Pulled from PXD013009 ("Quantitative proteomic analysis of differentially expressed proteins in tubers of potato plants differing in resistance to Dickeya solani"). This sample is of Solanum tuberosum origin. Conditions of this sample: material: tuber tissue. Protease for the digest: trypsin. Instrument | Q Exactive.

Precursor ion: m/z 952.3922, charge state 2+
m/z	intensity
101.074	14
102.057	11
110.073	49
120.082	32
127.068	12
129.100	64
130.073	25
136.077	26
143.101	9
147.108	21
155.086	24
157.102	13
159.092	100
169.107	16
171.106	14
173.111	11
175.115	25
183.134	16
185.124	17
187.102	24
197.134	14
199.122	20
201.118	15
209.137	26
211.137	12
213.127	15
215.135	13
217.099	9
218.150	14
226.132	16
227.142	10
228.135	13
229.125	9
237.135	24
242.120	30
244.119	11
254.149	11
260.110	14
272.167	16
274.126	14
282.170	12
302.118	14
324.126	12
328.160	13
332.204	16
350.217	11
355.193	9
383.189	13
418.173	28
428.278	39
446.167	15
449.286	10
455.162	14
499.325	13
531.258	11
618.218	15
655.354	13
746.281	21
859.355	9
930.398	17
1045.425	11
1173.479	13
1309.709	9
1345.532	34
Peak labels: 455.162 is y3, 618.218 is y4, 746.281 is y5, 930.398 is y7, 1173.479 is y9, 1345.532 is y11, 446.167 is b4, 859.355 is b8, 1045.425 is b10, 418.173 is a4, 136.077 is imm. Y, 159.092 is imm. W
Best candidate: GSDWLGDQDAIQYMC[+45.9877]R
Confidence in the match: 0.99
Modified residues: methylthio (MMTS) blocking on C15
Formula: C79H118N22O27S3
Theoretical neutral mass: 1902.7699 Da
Error: -0.0 ppm
Bonds covered: 9 of 15
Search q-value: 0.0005
Protein match: Succinate dehydrogenase [ubiquinone] flavoprotein subunit, mitochondrial (KY290_016150, A0ABQ7VWM6)
Location: 113-128
Observed mass: 1902.770 Da
Order taken from the database: G1-W4, G6-D7, M14-R16